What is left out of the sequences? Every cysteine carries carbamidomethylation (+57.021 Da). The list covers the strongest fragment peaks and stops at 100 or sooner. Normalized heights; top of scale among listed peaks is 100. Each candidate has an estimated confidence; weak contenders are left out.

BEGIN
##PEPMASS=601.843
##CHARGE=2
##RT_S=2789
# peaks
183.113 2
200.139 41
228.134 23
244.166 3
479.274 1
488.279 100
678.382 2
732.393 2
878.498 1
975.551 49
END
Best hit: NIPSLTSFVPK
Posterior probability: 90%
Modifications: none
Formula: C56H91N13O16
Calculated mass: 1201.6707 Da
Bond coverage: 4 of 10
Observed mass: 1201.671 Da
Residues whose order the peaks leave open: N1-I2, S4-L5, T6-V9, P10-K11
Peak labels:
mz,ion
488.28,y9++
975.55,y9
200.14,a2
228.13,b2
244.17,y2
678.38,y6
479.27,y9-H2O++
878.50,y8

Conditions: Conditions of this sample: run type: standard. Precursors were fragmented using HCD. Sample: chemically synthesised peptides.